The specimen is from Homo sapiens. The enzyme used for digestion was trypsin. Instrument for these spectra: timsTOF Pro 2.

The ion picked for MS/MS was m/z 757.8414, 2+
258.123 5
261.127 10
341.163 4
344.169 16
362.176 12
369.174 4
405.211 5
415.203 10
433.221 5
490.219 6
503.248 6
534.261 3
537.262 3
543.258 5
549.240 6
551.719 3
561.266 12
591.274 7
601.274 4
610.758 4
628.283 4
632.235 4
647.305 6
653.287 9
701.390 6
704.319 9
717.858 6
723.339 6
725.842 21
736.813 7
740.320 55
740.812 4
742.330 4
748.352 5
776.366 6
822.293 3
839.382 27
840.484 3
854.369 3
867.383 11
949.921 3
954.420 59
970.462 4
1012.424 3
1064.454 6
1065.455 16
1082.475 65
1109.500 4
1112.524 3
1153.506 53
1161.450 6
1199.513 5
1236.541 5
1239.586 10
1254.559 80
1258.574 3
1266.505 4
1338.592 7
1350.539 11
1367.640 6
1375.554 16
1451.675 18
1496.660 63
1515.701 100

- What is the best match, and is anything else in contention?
  M(ox)LTAQDVSYDEAR
Probability correct: 99%

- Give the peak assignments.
  * 261.13 = b2
* 344.17 = b3-H2O
* 362.18 = b3
* 415.20 = b4-H2O
* 490.22 = y4
* 543.26 = b5-H2O
* 561.27 = b5
* 653.29 = y5
* 725.84 = parent-CH4SO++
* 740.32 = y6
* 839.38 = y7
* 954.42 = y8
* 1064.45 = y9-H2O
* 1065.46 = y9-NH3
* 1082.48 = y9
* 1153.51 = y10
* 1236.54 = y11-H2O
* 1254.56 = y11
* 1367.64 = y12